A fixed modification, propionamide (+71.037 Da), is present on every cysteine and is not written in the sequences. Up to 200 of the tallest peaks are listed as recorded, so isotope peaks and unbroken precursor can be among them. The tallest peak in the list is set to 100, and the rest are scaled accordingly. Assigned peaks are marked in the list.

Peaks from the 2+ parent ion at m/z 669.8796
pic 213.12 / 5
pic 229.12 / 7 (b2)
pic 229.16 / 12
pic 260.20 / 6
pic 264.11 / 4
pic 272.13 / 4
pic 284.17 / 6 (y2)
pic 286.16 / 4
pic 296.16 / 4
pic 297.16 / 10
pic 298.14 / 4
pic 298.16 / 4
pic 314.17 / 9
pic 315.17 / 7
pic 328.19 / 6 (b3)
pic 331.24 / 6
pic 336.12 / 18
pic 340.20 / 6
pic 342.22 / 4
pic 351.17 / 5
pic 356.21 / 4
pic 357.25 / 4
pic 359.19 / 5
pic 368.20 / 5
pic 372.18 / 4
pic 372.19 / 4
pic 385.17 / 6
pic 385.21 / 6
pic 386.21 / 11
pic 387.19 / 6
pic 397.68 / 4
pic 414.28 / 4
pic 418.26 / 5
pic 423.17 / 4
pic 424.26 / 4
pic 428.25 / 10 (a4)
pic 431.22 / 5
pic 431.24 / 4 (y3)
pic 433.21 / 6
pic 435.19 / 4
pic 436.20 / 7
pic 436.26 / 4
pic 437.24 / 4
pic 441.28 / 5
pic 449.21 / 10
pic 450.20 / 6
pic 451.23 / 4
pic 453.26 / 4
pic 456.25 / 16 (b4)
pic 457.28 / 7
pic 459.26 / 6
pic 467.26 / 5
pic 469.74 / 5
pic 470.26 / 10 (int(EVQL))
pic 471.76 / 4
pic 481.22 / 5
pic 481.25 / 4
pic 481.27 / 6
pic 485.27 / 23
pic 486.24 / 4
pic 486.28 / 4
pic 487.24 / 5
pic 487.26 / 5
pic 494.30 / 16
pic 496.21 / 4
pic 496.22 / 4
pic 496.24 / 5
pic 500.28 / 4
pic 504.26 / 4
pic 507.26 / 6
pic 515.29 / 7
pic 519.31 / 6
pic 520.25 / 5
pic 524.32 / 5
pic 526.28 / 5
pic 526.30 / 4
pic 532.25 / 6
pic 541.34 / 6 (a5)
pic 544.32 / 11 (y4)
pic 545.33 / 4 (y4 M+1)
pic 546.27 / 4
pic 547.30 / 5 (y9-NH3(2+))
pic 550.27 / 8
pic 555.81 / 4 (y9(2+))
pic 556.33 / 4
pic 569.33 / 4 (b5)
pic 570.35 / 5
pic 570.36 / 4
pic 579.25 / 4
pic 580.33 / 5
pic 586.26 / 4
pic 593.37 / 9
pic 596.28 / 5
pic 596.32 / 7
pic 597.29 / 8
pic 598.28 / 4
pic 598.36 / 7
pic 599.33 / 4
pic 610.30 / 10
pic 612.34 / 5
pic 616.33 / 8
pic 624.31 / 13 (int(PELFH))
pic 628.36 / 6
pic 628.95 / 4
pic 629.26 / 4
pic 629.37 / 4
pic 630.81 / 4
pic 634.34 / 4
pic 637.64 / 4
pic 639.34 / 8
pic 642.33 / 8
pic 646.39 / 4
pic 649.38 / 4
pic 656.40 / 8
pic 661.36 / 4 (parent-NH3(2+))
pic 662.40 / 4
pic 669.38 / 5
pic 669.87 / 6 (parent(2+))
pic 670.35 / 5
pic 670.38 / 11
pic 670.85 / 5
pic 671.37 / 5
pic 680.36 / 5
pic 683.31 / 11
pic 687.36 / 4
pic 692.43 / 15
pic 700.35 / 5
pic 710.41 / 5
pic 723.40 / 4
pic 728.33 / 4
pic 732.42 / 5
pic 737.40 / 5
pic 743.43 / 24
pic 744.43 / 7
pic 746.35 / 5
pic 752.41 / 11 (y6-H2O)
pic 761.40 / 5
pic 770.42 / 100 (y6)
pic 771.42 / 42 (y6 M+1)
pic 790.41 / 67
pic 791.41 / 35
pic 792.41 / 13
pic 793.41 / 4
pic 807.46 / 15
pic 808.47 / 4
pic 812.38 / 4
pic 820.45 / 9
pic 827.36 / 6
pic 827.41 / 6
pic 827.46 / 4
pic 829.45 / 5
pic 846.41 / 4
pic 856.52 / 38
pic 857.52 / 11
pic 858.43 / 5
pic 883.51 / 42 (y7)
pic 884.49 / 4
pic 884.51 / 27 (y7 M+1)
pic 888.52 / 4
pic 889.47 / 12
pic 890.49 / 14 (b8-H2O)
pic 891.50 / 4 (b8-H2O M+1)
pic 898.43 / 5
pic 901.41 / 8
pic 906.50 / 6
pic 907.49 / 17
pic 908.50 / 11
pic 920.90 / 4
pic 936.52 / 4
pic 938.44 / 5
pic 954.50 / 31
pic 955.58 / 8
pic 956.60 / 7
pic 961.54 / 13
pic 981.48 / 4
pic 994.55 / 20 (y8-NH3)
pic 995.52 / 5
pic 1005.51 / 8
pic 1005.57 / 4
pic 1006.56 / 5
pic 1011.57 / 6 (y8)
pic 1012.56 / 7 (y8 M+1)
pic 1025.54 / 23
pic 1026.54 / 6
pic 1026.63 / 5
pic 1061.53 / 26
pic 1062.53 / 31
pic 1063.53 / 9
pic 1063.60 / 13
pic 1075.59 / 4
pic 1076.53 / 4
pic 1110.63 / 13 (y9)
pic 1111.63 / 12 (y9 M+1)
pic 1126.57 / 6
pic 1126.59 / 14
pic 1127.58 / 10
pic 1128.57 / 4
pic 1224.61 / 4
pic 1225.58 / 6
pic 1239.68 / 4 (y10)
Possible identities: {"VEVQLPELFHK": 0.99}
Elemental formula: C63H99N15O17; Precursor mass error: +7.7 ppm; Backbone bonds with an ion: 8 of 10; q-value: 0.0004; Protein: Voltage-gated potassium channel subunit beta-2 (KCNAB2, Q13303); Position in protein: 225-235; Protein's organism: Homo sapiens; Neutral mass: 1337.745 Da; Order taken from the database: P6-E7, H10-K11
Probably co-isolated: LYGDVPFIEER, charge 2, m/z 669.35; its peaks: 433.21 [y3]; 449.21 [b4]; 790.41 [y6]; 889.47 [y7]; 1061.53 [y9]

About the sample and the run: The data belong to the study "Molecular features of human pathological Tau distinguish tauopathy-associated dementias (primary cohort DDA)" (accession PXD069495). The sample analysed here came from Homo sapiens. Conditions of this sample: material: cerebral cortex; clinical group: chronic traumatic encephalopathy; extract: sarkosyl-insoluble fraction. The digestion used trypsin. Data acquired on timsTOF Pro.